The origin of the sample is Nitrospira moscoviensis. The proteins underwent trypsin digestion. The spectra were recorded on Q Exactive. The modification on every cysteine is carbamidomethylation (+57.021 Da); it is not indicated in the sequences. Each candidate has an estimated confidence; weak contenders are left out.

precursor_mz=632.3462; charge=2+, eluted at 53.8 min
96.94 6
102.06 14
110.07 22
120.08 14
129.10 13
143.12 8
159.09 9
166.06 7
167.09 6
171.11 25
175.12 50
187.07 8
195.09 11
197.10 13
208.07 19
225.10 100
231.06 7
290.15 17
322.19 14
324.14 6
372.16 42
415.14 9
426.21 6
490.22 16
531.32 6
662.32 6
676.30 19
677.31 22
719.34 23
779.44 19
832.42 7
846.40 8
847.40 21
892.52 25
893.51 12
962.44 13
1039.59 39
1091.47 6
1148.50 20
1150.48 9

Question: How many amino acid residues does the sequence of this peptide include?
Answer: Its length is 11 residues.

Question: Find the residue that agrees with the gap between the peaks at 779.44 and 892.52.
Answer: Here the gap is 113.08, a match for leucine or isoleucine (L/I) with its residue mass of 113.08.

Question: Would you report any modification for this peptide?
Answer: No modifications to list.

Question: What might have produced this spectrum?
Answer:
* SHFLFTAATLR, probability 99%

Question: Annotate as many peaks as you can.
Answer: [(175.12, "y1 +R"), (531.32, "y5"), (779.44, "y7 +FT"), (892.52, "y8 +L"), (1039.59, "y9 +F"), (225.10, "b2 +SH"), (372.16, "b3 +F"), (197.10, "a2"), (110.07, "imm. H"), (120.08, "imm. F")]

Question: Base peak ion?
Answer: The signal at m/z 225.10 corresponds to b2, namely the first 2 residues (SH), charge 1+.

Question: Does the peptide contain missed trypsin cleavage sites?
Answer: None.

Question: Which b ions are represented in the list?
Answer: b2 and b3.